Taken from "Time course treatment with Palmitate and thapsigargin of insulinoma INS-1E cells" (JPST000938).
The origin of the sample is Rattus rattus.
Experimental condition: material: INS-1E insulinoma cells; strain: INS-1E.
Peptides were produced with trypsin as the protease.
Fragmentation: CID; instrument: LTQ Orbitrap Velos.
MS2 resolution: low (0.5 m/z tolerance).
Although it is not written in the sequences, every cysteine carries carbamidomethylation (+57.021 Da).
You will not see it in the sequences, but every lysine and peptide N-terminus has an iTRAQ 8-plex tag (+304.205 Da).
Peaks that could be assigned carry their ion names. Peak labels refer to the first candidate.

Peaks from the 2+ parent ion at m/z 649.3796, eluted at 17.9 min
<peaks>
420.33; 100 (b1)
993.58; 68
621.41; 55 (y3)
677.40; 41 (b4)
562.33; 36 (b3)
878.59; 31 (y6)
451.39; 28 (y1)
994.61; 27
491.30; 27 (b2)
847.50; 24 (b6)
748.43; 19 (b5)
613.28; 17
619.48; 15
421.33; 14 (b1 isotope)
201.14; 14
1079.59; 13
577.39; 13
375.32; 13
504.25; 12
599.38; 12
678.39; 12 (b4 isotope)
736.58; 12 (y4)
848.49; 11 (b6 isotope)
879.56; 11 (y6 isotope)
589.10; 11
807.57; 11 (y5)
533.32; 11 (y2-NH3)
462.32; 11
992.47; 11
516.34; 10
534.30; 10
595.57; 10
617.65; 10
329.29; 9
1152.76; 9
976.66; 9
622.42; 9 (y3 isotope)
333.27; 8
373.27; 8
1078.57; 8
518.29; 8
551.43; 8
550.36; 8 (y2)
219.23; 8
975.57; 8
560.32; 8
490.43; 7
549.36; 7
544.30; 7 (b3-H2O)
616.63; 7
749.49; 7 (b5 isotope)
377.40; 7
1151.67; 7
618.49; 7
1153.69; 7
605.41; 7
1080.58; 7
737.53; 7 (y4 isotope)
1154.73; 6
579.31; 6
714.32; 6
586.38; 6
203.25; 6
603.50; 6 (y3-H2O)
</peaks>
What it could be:
1) DAADAVK: 0.99
Calculated mass: 1296.7499 Da
Explained intensity: 51%
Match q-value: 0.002
Precursor neutral mass: 1296.745 Da